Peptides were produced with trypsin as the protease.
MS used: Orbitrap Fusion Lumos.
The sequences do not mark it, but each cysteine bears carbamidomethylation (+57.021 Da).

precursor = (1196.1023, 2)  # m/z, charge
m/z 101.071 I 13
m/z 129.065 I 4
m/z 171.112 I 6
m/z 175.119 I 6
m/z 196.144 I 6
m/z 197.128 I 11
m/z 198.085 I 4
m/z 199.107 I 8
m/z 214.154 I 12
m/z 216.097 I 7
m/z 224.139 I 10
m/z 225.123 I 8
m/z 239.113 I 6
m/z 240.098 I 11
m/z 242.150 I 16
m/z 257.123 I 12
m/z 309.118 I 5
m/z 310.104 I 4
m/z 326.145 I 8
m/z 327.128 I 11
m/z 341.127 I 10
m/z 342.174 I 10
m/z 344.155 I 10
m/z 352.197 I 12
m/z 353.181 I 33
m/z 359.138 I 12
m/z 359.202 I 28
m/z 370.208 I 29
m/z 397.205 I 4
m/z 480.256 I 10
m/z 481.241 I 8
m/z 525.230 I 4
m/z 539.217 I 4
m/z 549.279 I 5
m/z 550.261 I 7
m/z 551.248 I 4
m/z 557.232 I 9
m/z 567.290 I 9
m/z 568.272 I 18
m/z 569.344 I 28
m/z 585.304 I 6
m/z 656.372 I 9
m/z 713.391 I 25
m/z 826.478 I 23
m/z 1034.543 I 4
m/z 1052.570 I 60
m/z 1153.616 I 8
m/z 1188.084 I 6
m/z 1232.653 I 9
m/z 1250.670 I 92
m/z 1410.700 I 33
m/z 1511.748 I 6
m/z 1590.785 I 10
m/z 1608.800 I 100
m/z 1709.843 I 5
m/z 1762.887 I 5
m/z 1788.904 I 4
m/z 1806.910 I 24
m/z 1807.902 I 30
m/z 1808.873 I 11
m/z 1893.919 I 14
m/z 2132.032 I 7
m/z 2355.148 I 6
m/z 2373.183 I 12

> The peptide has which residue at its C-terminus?
Arginine, written R.

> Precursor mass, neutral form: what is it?
The m/z less the proton mass (1.00728), all multiplied by 2, is 2390.190 Da.

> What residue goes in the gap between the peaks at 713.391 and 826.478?
Peak-to-peak difference 113.087; matches leucine or isoleucine (L/I), residue mass 113.084.

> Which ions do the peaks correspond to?
y(1) +R 175.12 | y(3) +PS 359.20 | y(5) +PL 569.34 | y(6) +S 656.37 | y(7) +G 713.39 | y(8) +L 826.48 | y(10) +PE 1052.57 | y(11) +T 1153.62 | y(12) +P 1250.67 | y(13) +C 1410.70 | y(14) +T 1511.75 | y(15) +P 1608.80 | y(16) +T 1709.84 | y(17) +P 1806.91 | y(18) +S 1893.92 | b(2) +QL 242.15 | b(3) +Q 370.21 | b(5) +QS 585.30 | y(3)-17 342.17 | y(12)-18 1232.65 | y(15)-18 1590.79 | y(17)-18 1788.90 | y(20)-18 2132.03 | b(2)-18 224.14 | b(2)-17 225.12 | b(3)-18 352.20 | b(3)-17 353.18 | b(4)-18 480.26 | b(4)-17 481.24 | b(5)-18 567.29 | b(5)-17 568.27 | a(1) 101.07 | a(2) 214.15 | internal LG 171.11 | internal QS-18 198.09 | internal PT 199.11 | internal QS 216.10 | internal QQ 257.12 | internal QQS-18 326.15 | internal PTC-18 341.13 | internal QQS 344.16 | internal PTC 359.14 | internal PTPT 397.21 | y(17) iso1 1807.90

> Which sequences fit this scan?
QLQQSPTPTCPTPELGSPLPSR
How sure: 99%
Could also be: nothing close

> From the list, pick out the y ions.
y1, y3, y5, y6, y7, y8, y10, y11, y12, y13, y14, y15, y16, y17 and y18.

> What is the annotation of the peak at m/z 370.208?
The ion b(3) gives the peak at m/z 370.208; it corresponds to the first 3 residues (QLQ), charge 1+.

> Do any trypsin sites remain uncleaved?
No missed sites.

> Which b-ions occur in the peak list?
b2, b3 and b5.